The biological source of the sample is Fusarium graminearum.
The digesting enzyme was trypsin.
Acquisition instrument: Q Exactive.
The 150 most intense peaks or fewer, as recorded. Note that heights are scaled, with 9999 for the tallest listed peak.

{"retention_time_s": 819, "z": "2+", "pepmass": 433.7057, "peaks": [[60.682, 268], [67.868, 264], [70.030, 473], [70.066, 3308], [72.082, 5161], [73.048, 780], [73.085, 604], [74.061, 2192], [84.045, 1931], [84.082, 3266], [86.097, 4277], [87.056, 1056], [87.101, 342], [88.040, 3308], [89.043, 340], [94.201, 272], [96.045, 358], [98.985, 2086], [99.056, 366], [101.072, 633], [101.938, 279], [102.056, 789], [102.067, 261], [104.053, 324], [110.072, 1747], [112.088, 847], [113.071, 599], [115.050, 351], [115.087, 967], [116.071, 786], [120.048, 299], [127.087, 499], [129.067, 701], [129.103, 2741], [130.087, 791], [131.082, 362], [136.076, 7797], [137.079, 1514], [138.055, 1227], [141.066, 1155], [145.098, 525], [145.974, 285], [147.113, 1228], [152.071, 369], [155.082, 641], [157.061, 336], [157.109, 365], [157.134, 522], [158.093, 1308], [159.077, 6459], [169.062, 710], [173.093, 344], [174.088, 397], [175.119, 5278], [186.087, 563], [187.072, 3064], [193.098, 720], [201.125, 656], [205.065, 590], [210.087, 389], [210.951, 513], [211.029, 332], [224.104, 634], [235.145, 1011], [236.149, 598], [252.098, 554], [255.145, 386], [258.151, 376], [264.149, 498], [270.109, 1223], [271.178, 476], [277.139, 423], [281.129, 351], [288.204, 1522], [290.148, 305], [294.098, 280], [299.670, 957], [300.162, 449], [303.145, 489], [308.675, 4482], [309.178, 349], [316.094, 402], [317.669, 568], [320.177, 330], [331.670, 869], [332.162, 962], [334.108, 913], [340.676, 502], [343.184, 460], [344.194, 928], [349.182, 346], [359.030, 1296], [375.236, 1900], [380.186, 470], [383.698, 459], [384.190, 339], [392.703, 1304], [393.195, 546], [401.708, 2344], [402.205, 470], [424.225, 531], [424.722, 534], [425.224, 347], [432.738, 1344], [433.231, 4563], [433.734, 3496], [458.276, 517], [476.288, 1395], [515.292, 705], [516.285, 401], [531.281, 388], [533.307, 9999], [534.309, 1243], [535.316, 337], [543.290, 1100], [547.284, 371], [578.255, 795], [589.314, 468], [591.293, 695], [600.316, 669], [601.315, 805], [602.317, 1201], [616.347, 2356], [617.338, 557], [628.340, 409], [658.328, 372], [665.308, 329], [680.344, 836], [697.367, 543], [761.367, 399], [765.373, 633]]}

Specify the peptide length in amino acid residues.
8 residues in total.

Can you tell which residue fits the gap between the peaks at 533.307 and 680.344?
The gap comes to 147.037. The residue that fits is methionine (M) with oxidation, residue mass 147.035.

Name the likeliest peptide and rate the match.
DAM[Oxidation]GTSLR (99%)

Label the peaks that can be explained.
Imm-T at 74.061; Imm-L/I at 86.097; Imm-L/I isotope at 87.101; a1 at 88.040; a1 isotope at 89.043; Imm-M at 104.053; Imm-R-NH3 at 112.088; y1-H2O at 157.109; y1-NH3 at 158.093; a2 at 159.077; b2-H2O at 169.062; y1 at 175.119; b2 at 187.072; y5-H2O++ at 258.151; b3-CH4SO at 270.109; y2-NH3 at 271.178; y2 at 288.204; y6-CH4SO++ at 308.675; y6-CH4SO++ isotope at 309.178; b3-H2O at 316.094; y6-H2O++ at 331.670; y6-NH3++ at 332.162; b3 at 334.108; y6++ at 340.676; y3 at 375.236; precursor-CH4SO++ at 401.708; precursor-CH4SO++ isotope at 402.205; y4-H2O at 458.276; y4 at 476.288; y5-H2O at 515.292; y5-NH3 at 516.285; y5 at 533.307; y5 isotope at 534.309; y5 2nd isotope at 535.316; y6-CH4SO at 616.347; y6 at 680.344

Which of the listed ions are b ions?
b2 and b3.